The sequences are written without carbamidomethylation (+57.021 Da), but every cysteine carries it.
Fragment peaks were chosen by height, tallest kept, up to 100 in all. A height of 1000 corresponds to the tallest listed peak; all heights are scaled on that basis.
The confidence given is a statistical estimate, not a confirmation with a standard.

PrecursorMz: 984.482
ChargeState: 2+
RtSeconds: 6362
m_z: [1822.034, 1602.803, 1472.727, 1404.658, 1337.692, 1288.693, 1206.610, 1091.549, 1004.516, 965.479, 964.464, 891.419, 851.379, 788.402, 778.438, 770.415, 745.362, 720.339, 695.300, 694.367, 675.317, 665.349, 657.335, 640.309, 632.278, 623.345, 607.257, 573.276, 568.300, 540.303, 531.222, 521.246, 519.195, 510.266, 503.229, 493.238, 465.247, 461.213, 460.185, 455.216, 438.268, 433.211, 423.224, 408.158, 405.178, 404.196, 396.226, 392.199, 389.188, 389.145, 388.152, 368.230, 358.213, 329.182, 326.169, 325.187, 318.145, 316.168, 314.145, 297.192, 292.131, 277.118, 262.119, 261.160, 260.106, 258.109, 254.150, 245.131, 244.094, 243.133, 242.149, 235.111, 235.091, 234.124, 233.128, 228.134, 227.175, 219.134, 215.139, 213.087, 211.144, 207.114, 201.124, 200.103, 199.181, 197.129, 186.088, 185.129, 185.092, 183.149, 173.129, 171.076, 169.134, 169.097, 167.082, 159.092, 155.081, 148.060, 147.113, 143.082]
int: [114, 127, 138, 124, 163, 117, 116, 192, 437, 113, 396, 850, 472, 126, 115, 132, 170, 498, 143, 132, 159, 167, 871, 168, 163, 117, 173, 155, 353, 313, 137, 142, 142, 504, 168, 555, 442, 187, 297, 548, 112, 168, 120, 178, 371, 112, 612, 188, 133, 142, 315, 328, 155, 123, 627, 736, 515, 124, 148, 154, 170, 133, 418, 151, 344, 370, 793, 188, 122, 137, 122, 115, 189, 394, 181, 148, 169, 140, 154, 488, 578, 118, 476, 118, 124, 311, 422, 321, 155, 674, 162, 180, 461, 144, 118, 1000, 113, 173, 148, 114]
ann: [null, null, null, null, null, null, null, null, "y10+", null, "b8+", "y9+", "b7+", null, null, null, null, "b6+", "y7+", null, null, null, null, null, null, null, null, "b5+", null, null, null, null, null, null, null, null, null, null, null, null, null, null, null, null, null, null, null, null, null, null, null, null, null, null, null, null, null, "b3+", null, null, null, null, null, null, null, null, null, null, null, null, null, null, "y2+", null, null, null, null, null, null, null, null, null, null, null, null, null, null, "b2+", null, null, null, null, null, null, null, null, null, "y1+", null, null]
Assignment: LAMQEFMILPVGAANFSE
Conf.: 90%
PTMs: none
Molecular formula: C89H138N20O26S2
Calculated mass: 1966.9533 Da
Neutral mass: 1966.949 Da

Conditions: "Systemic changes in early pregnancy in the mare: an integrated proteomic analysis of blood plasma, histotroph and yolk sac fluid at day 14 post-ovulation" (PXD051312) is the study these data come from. Sample: Equus caballus. For digestion, trypsin was used. The fragments were produced by HCD.